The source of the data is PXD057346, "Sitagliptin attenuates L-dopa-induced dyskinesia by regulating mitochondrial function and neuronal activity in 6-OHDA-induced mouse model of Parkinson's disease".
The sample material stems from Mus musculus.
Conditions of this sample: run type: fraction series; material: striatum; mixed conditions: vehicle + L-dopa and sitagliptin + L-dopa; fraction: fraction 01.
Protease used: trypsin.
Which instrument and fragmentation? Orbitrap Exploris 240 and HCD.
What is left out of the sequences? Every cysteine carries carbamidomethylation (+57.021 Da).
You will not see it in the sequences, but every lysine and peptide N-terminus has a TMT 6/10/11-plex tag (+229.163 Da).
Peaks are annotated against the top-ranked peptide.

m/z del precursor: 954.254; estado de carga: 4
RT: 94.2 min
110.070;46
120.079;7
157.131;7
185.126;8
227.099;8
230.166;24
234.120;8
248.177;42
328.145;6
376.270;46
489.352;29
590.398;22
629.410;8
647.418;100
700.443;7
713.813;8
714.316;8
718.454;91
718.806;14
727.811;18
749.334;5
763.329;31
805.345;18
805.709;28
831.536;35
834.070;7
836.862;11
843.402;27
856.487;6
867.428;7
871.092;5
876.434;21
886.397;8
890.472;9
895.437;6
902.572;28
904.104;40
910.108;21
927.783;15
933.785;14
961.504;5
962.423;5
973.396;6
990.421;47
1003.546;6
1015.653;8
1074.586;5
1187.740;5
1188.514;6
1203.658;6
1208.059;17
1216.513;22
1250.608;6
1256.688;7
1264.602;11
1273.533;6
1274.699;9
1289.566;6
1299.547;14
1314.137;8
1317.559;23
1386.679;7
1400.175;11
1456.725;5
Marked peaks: 647.418: y4, 718.454: y5, 376.270: y1, 110.070: imm. H, 831.536: y6, 489.352: y2, 805.709: b20³⁺, 902.572: y7, 843.402: b21³⁺, 230.166: cleaved tag, 590.398: y3, 876.434: b22³⁺, 910.108: b23³⁺, 1208.059: b20²⁺, 933.785: b24³⁺, 1264.602: b21²⁺, 1400.175: b24²⁺, 227.099: int. PE, 629.410: y4-H2O, 1314.137: b22²⁺, 185.126: int. AL, 1015.653: y8, 120.079: imm. F, 157.131: int. AL-CO, 700.443: y5-H2O, 328.145: int. PET, 1187.740: y10, 1456.725: b25²⁺
Peptide: NFTGRNDANPETHAFVTSPEIVTALAIAGTLK
Estimated confidence: highly likely
Modifications: only the fixed ones
Theoretical neutral mass: 3813.0467 Da
Intensity explained: 59%
Source protein: Aconitate hydratase, mitochondrial (Aco2, Q99KI0)
Position in protein: 475-506
Protein's organism: Mus musculus
Order taken from the database: N1-E20